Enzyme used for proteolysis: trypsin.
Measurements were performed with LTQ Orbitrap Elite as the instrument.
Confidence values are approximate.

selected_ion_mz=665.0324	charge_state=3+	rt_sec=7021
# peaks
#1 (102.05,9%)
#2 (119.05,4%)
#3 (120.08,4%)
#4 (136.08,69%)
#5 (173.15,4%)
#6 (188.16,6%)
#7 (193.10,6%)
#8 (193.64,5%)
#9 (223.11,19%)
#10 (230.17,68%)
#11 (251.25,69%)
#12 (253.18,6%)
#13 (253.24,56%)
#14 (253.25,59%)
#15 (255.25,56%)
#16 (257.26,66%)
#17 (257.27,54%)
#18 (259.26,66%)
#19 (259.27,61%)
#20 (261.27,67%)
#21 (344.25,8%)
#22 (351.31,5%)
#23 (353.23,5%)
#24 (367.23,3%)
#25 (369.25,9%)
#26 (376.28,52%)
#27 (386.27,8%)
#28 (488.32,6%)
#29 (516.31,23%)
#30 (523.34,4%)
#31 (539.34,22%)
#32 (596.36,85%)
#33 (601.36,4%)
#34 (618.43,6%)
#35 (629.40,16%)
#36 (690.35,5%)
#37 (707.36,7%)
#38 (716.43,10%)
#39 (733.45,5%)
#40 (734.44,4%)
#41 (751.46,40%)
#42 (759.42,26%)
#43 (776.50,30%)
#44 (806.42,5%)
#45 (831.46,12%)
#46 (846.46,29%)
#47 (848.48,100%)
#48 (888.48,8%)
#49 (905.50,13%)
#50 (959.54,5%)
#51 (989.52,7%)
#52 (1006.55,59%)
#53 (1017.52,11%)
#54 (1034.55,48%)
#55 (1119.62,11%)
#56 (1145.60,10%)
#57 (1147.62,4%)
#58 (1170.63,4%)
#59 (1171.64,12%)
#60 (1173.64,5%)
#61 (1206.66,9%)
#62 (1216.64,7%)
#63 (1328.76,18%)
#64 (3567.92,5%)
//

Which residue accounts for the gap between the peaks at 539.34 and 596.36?
They sit 57.02 apart, and that matches glycine (G) (residue mass 57.02).

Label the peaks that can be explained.
y1 +K(tmt) (376.28); y2 +Y (539.34); y3 +G (596.36); y4 +Y (759.42); y5 +S (846.46); y6 +L (959.54); y8 +GE (1145.60); b1 +(tmt)-R (386.27); b1^2 (193.64); b4 +FLS (733.45); b4^2 (367.23); b5 +N(deam) (848.48); b6 +G (905.50); b7 +E (1034.55); b8 +L (1147.62); b2-NH3 (516.31); b3-NH3 (629.40); b4-NH3 (716.43); b5-NH3 (831.46); b6-NH3 (888.48); b7-NH3 (1017.52); b10-H2O^2 (690.35); a3 (618.43); a7 (1006.55); Imm-E (102.05); Imm-F (120.08); Imm-Y (136.08); intact tag (230.17)

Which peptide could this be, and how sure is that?
1. (tmt)-RFLSN(deam)GELSYGYK(tmt) - 0.95

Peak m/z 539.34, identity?
The signal at m/z 539.34 corresponds to y2, namely the last 2 residues (YK), charge 1+.

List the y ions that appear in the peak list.
y1, y2, y3, y4, y5, y6 and y8.

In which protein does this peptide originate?
Vitellinogen open beta-sheet domain-containing protein (MGAL_10B011716, A0A8B6HL13), residues 1989 to 2001; the same sequence is also encoded elsewhere (other genes: 1).

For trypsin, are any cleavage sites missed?
No cut occurred after R1, so the count is 1.